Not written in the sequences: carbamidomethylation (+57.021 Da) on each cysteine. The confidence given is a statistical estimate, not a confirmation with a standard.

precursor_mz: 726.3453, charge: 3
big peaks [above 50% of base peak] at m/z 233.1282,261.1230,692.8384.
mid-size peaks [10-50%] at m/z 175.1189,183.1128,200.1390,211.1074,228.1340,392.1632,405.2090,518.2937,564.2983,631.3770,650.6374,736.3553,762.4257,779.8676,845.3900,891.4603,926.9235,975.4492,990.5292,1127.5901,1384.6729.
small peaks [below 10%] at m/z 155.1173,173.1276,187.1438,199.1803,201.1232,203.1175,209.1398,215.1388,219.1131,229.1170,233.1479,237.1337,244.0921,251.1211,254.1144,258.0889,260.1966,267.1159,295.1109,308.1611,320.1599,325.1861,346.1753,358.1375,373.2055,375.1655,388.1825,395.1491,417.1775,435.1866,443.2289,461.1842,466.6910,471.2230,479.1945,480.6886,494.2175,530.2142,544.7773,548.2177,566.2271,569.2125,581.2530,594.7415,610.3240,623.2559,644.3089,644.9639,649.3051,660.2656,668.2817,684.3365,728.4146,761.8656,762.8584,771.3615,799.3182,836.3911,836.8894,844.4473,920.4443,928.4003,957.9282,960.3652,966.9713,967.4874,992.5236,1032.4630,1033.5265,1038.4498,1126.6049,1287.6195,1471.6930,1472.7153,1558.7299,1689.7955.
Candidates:
1) INPYMSSPCHVEMILTER, probability 99%
Modifications: only the fixed ones | Elemental formula: C93H149N25O29S3 | Share of listed intensity explained: 79% | Backbone bonds with an ion: 15 of 17 | From protein: Large ribosomal subunit protein uL22 (TRIADDRAFT_37007, B3RI23) | Location: 137-154
Annotated peaks:
175.12,y1
187.14,int(LT-CO)
200.14,a2
201.12,int(VE-CO)
209.14,int(HV-CO)
211.11,b2-NH3
215.14,int(LT)
228.13,b2
229.12,int(VE)
233.13,int(PY-CO)
237.13,int(HV)
258.09,int(PC)
261.12,int(PY)
267.12,int(YM-CO)
295.11,int(YM)
308.16,b3-NH3
325.19,b3
375.17,int(NPY)
388.18,y3-NH3
392.16,int(PYM)
395.15,int(PCH)
405.21,y3
471.22,b4-NH3
479.19,int(PYMS)
494.22,int(PCHV)
518.29,y4
564.30,y9 2+
566.23,int(PYMSS)
623.26,int(PCHVE)
631.38,y5
644.31,y10 2+
650.64,y16 3+
692.84,y11 2+
736.36,y12 2+
771.36,y13-NH3 2+
779.87,y13 2+
836.39,y14-H2O 2+
845.39,y14 2+
891.46,y7
926.92,y15 2+
975.45,y16 2+
990.53,y8
1032.46,y17 2+
1127.59,y9
1287.62,y10
1384.67,y11
1471.69,y12
1558.73,y13

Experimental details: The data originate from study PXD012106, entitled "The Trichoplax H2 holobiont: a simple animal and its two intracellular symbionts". Taxonomy: Trichoplax sp. H2. Sample details: material: whole animals. The protease used was trypsin. Acquired on Q Exactive with HCD.